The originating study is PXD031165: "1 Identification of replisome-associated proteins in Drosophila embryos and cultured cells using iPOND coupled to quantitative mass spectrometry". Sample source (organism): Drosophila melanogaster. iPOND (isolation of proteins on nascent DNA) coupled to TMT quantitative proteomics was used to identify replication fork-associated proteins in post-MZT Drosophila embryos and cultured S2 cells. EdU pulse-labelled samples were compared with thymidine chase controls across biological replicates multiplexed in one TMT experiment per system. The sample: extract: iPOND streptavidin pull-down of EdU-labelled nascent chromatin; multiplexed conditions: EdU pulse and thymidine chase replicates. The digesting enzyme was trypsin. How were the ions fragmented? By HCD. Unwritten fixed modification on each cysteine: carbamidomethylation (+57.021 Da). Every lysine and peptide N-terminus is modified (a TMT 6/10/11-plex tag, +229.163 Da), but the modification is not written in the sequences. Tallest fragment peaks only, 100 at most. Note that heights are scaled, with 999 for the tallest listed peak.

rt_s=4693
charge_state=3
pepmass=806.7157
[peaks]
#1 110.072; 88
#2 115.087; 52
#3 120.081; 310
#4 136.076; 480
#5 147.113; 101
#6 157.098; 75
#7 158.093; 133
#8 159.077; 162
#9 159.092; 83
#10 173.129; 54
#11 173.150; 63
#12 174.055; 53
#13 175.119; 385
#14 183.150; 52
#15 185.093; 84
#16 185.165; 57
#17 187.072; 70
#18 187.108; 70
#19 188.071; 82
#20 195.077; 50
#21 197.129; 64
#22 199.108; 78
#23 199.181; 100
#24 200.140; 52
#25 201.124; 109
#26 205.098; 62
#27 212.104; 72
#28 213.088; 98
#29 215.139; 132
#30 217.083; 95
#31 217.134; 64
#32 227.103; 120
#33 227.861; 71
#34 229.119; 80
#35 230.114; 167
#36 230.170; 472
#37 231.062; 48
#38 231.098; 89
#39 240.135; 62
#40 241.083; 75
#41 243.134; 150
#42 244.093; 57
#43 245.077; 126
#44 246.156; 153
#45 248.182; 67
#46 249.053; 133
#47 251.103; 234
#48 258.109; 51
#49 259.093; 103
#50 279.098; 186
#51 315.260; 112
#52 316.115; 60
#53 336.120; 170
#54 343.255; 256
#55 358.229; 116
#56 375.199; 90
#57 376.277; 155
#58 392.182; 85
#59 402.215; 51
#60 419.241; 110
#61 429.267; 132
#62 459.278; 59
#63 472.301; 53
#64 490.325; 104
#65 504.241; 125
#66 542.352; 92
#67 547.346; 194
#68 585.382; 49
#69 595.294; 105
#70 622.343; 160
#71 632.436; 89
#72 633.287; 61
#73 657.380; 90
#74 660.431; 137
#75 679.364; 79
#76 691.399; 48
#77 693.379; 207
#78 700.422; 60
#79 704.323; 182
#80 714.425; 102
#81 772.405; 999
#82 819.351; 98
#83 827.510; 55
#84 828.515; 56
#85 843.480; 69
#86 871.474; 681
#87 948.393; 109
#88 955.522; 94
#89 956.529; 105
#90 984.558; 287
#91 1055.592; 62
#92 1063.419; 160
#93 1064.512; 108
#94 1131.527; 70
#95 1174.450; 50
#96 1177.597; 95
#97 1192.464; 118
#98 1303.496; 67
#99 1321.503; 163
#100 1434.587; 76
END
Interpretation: QALDDVIIEEDEDAEEEAR
Probability correct: 0.99
Chemical formula: C97[13C]4H161N24[15N]O43
Error: -1.3 ppm
Explained intensity: 39%
Source protein: BRCA2-interacting transcriptional repressor EMSY (EMSY, Q9VQ58)
Neutral mass: 2417.125 Da
Peak assignments: y_1-NH3 at 158.093; y_1 at 175.119; whole tag at 230.170; y_2 at 246.156; int. EDA at 316.115; b_1 at 358.229; y_3 at 375.199; b_2 at 429.267; y_4 at 504.241; b_3 at 542.352; y_5 at 633.287; b_4 at 657.380; y_6 at 704.323; b_5 at 772.405; y_7 at 819.351; a_6 at 843.480; b_6 at 871.474; y_8 at 948.393; b_7 at 984.558; y_9 at 1063.419; y_10-H2O at 1174.450; y_10 at 1192.464; y_11-H2O at 1303.496; y_11 at 1321.503; y_12 at 1434.587